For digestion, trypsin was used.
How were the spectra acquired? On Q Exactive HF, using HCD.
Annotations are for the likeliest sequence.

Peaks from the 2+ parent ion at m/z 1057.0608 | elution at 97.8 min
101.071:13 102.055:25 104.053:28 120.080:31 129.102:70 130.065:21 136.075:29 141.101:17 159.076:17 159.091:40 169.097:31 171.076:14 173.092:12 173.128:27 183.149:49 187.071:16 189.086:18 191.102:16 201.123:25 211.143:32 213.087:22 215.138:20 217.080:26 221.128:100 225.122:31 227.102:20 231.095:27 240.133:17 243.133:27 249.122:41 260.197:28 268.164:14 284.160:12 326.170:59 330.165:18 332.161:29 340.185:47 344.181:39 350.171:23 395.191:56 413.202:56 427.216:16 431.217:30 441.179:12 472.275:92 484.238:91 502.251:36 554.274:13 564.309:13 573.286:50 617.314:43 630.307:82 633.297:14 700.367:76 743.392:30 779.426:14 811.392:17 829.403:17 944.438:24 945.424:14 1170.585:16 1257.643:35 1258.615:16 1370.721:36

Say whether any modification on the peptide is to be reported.
Yes - acetylation on the N-terminus.

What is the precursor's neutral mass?
From (m/z − 1.00728) × 2 we get 2112.107 Da.

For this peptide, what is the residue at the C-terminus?
The residue is lysine (K).

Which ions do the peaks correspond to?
{"a1": 102.055, "immonium M": 104.053, "y1-H2O": 129.102, "int. SA": 159.076, "int. TS-H2O": 171.076, "int. IS-CO": 173.128, "int. TS": 189.086, "int. IS": 201.123, "int. PD": 213.087, "a2": 215.138, "b2-H2O": 225.122, "int. EP": 227.102, "b2": 243.133, "y2": 260.197, "b3-H2O": 326.170, "b3": 344.181, "b4-H2O": 413.202, "b4": 431.217, "int. PMPD": 441.179, "y4": 472.275, "b5-H2O": 484.238, "b5": 502.251, "b6": 573.286, "b7": 630.307, "y6": 700.367, "b8": 743.392, "y7-H2O": 811.392, "y7": 829.403, "y8": 944.438, "y11": 1257.643, "y12": 1370.721}

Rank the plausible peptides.
(+42.01)-SLTSAAGIISLLDEPMPDLK (99%)

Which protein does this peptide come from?
26S proteasome non-ATPase regulatory subunit 1 (Rpn2, Q9V3P6), residues 2 to 21.